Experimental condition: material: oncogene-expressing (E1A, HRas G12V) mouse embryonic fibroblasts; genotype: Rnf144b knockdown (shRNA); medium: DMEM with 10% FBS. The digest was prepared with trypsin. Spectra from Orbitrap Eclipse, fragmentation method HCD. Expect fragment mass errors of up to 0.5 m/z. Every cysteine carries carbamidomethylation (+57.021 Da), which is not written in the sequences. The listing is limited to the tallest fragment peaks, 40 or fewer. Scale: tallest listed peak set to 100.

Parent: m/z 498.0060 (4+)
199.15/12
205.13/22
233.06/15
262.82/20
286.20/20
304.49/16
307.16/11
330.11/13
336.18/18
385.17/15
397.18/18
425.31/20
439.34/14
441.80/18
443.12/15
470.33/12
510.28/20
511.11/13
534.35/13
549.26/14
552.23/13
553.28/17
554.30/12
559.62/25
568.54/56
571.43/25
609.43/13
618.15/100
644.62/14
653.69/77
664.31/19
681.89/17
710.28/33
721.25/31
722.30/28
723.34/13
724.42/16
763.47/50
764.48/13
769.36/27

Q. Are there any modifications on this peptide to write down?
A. None to report.

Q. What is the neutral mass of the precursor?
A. That works out to 1987.995 Da: (m/z − 1.00728) × 4.

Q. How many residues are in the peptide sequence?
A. Peptide length = 17 residues.

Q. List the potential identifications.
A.
1. EEAIQLAVEELHQQHSK (very high, 99%)

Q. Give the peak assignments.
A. 439.34: y7++ | 568.54: y9++ | 618.15: y10++ | 653.69: y11++ | 710.28: y12++ | 330.11: b3 | 443.12: b4 | 571.43: b5 | 681.89: b12++ | 553.28: b5-H2O

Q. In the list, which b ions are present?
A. b3, b4, b5 and b12.

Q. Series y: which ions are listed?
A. y7, y9, y10, y11 and y12.